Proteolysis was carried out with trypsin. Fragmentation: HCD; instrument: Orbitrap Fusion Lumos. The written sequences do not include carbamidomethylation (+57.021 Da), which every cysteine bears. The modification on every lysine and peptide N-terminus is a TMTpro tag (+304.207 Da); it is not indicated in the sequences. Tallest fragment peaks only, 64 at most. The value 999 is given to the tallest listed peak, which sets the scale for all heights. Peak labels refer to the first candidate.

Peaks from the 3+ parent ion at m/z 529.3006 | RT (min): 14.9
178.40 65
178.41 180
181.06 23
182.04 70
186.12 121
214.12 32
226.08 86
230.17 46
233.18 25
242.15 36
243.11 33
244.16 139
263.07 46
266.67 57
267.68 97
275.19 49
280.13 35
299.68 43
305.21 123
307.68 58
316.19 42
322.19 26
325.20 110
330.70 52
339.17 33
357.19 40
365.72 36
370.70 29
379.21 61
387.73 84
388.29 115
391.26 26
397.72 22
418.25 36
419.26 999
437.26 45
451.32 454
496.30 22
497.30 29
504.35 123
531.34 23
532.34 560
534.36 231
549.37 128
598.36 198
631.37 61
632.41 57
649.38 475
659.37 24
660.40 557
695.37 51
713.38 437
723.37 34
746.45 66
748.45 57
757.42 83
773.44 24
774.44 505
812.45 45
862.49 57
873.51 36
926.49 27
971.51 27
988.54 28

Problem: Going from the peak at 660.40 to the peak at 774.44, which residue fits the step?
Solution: The difference is 114.04, which corresponds to asparagine (N), residue mass 114.04.

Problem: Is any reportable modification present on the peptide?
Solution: Yes, the following: oxidation on M7.

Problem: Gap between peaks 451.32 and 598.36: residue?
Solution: The spacing of 147.04 matches methionine (M) with oxidation, whose residue mass is 147.04.

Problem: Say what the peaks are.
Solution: 451.32 -> y1 | 598.36 -> y2 | 299.68 -> y2²⁺ | 713.38 -> y3 | 357.19 -> y3²⁺ | 812.45 -> y4 | 926.49 -> y5 | 419.26 -> b1 | 532.34 -> b2 | 660.40 -> b3 | 774.44 -> b4 | 873.51 -> b5 | 988.54 -> b6 | 534.36 -> y2-CH4SO | 267.68 -> y2-CH4SO²⁺ | 649.38 -> y3-CH4SO | 695.37 -> y3-H2O | 325.20 -> y3-CH4SO²⁺ | 748.45 -> y4-CH4SO | 397.72 -> y4-H2O²⁺ | 862.49 -> y5-CH4SO | 757.42 -> b4-NH3 | 971.51 -> b6-NH3 | 391.26 -> a1 | 504.35 -> a2 | 632.41 -> a3 | 746.45 -> a4 | 186.12 -> int NV-CO | 214.12 -> int NV | 242.15 -> int LQ | 243.11 -> int QN | 263.07 -> int DM(+15.99) | 305.21 -> cleaved tag

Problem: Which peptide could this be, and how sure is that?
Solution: NLQNVDM(+15.99)K
Confidence in the match: 0.99
Competing matches: none close

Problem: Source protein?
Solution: CD44 antigen (CD44, P16070), residues 732 to 739.

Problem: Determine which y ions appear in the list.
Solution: y1, y2, y3, y4 and y5.